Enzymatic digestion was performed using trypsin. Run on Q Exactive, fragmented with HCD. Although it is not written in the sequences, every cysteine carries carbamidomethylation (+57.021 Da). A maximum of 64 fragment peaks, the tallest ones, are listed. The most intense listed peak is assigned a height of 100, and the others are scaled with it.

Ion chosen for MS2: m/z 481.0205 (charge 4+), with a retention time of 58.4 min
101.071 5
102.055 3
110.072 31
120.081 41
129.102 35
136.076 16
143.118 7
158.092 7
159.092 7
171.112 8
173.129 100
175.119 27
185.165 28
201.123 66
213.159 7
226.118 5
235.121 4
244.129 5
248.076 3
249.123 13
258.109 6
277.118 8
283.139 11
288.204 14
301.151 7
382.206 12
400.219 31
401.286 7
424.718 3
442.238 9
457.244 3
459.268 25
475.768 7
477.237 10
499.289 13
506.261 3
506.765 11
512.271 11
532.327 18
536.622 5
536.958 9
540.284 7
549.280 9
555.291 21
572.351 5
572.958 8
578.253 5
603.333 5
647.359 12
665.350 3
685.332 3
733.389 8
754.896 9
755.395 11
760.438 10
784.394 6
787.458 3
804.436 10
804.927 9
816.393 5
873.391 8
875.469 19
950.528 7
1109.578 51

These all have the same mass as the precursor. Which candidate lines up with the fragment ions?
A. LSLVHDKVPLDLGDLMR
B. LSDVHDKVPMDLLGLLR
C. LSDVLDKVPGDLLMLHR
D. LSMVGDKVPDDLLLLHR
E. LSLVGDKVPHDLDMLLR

E, LSLVGDKVPHDLDMLLR. b and y ions that find a matching peak: 7 for A, 5 for B, 3 for C, 3 for D and 15 for E.

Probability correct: 0.99
Peak labels:
a2: 173.13
b2: 201.12
y9: 1109.58
immonium H: 110.07
int(VGDK): 400.22
int(LV-CO): 185.17
y1: 175.12
y9++: 555.29
y7: 875.47
y4: 532.33
y2: 288.20
y5: 647.36
y13++ iso1: 755.40
y8++: 506.77
y14++: 804.44
y6: 760.44
y13++: 754.90
y14+++ iso1: 536.96
int(GDK): 301.15
int(LV): 213.16
y1-NH3: 158.09
y3: 401.29
y14+++: 536.62
int(DK): 244.13
y16+++: 603.33
int(PHDLD): 578.25
int(PH): 235.12